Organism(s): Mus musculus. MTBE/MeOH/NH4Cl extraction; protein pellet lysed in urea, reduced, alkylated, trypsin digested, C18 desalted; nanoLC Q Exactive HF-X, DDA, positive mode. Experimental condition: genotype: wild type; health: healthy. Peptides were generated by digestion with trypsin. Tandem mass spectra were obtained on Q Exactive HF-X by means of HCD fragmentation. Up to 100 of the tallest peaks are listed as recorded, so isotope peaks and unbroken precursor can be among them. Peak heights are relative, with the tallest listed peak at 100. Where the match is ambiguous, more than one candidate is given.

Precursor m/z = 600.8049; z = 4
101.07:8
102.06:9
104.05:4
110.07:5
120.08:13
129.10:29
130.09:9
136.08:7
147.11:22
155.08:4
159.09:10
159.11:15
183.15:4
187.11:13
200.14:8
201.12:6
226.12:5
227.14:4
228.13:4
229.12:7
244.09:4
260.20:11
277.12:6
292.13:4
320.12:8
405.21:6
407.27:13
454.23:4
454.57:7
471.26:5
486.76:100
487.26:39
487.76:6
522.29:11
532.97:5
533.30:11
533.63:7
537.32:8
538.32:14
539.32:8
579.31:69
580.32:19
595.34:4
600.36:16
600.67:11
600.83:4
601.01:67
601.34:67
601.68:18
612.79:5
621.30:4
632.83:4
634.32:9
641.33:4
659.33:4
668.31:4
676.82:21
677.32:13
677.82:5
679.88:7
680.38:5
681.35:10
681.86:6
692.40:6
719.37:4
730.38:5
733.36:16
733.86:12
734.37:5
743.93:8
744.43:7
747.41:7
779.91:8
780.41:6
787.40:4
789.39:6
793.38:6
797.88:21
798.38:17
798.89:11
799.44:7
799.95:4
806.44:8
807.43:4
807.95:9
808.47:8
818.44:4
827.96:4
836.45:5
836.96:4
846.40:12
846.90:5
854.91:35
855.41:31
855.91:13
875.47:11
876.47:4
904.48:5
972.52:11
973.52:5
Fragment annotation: 147.11 (y1), 260.20 (y2), 407.27 (y3), 522.29 (y4), 579.31 (y5), 692.40 (y6), 806.44 (y7), 471.26 (b4), 659.33 (b6), 787.40 (b7), 612.79 (b10^2), 676.82 (b11^2), 733.36 (b12^2), 797.88 (b13^2), 854.91 (b14^2), 129.10 (y1-18), 130.09 (y1-17), 454.23 (b4-17), 641.33 (b6-18), 668.31 (b11-17^2), 846.40 (b14-17^2), 320.12 (internal GN(+0.98)F), 101.07 (immonium Q), 102.06 (immonium E), 110.07 (immonium H), 120.08 (immonium F), 159.09 (immonium W), 580.32 (y5+i), 677.32 (b11^2+i), 677.82 (b11^2+2i), 733.86 (b12^2+i), 734.37 (b12^2+2i), 798.38 (b13^2+i), 798.89 (b13^2+2i), 846.90 (b14-17^2+i), 855.41 (b14^2+i), 855.91 (b14^2+2i)
Rank 1: KVNESTQNWHQLENIGN(+0.98)FIK
Match confidence: confident, 99%
Modified residues: deamidation on N17
Molecular formula: C106H162N30O34
Precursor mass error: +1.5 ppm
Explained intensity: 42%
Cleavages seen: 13 of 19
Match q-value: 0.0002
Precursor neutral mass: 2399.190 Da
Residues whose order the peaks leave open: K1-E4, S5-T6, N8-H10